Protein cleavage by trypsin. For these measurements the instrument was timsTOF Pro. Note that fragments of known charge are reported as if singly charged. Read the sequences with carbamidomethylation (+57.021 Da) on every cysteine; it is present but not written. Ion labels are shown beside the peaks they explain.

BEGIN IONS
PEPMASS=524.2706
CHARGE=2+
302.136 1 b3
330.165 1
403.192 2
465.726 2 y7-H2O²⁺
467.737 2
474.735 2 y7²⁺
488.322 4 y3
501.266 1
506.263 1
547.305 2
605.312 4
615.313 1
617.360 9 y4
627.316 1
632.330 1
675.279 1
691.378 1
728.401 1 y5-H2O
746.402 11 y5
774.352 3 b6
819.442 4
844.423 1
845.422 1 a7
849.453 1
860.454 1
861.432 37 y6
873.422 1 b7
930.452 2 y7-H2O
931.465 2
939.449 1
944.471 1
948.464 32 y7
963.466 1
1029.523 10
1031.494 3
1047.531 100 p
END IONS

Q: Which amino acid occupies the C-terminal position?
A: That is arginine (R).

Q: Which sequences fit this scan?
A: VSDEEK(+86.04)VR
Match probability: 90%

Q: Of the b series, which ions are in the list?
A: b3, b6 and b7.

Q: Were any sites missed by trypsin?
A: There are none.

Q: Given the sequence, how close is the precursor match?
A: Theoretical m/z 524.2695; mass error +2.1 ppm.

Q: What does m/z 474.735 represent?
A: The m/z 474.735 peak is y7²⁺, meaning the last 7 residues (SDEEKVR), charge 2+.